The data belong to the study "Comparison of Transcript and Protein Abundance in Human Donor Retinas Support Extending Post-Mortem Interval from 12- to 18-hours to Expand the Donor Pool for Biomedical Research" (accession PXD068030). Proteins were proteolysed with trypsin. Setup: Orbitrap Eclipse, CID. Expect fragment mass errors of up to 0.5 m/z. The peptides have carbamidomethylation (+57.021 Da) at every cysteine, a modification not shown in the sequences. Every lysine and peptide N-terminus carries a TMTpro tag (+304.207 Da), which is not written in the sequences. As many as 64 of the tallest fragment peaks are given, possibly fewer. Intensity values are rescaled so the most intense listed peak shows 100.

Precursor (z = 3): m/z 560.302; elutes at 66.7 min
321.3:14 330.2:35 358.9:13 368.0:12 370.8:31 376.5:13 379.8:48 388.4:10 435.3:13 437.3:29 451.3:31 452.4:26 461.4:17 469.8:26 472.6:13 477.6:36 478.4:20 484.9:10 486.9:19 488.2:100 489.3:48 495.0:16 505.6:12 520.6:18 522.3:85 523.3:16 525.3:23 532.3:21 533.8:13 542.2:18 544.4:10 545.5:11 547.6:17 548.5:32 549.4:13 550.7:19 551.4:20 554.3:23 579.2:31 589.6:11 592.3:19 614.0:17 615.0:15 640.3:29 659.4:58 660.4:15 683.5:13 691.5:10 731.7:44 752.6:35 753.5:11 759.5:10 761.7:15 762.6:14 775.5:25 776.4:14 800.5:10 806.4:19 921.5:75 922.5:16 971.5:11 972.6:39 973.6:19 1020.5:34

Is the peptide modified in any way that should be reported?
None.

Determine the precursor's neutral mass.
Using (m/z − 1.00728) × 3, the mass is 1677.884 Da.

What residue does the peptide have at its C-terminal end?
Arginine, written R.

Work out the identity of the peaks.
mz,ion
435.3,y(3) +FIR
522.3,y(4) +S
659.4,y(5) +H
330.2,y(5)^2+
379.8,y(6)^2+ +V
437.3,y(7)^2+ +D
495.0,y(8)^2+ +D
544.4,y(9)^2+ +V
592.3,b(2) +WT
691.5,b(3) +V
806.4,b(4) +D
921.5,b(5) +D
461.4,b(5)^2+
1020.5,b(6) +V
579.2,b(7)^2+ +H
614.0,b(8)-18^2+
523.3,y(4) isotope
660.4,y(5) isotope
922.5,b(5) isotope

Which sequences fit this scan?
{"WTVDDVHSFIR": "99%"}

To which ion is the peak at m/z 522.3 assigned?
Assignment for m/z 522.3: y(4), i.e. the last 4 residues (SFIR), charge 1+.

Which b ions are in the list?
b2, b3, b4, b5, b6 and b7.

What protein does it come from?
Sterile alpha motif domain-containing protein 7 (SAMD7, Q7Z3H4), residues 327 to 337.